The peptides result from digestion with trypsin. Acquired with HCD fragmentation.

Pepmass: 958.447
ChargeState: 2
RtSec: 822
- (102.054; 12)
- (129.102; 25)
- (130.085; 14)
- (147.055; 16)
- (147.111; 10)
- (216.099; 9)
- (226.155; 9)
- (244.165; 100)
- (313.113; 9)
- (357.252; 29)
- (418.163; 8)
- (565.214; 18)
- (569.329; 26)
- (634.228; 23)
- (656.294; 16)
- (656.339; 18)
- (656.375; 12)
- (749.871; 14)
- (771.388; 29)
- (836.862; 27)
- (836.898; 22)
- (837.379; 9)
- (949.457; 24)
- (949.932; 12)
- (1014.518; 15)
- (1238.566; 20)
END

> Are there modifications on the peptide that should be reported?
Yes - propionamide on C3.

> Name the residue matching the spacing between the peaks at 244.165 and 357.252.
Subtraction gives 113.087, which matches the residue mass of leucine or isoleucine (L/I) (113.084).

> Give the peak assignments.
147.111	y1 +K
244.165	y2 +P
357.252	y3 +L
569.329	y5 +PD
771.388	y7 +DS
1014.518	y9 +KD
749.871	y13^2
836.898	y14^2 +C[+71.0371]
565.214	b4
836.862	b14^2
129.102	y1-H2O
130.085	y1-NH3
226.155	y2-H2O
216.099	a2
949.457	p-H2O^2
949.932	p-NH3^2
102.054	imm(E)

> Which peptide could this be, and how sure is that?
1) NEC[+71.0371]FLSHKDDSPDLPK (strong, 85%)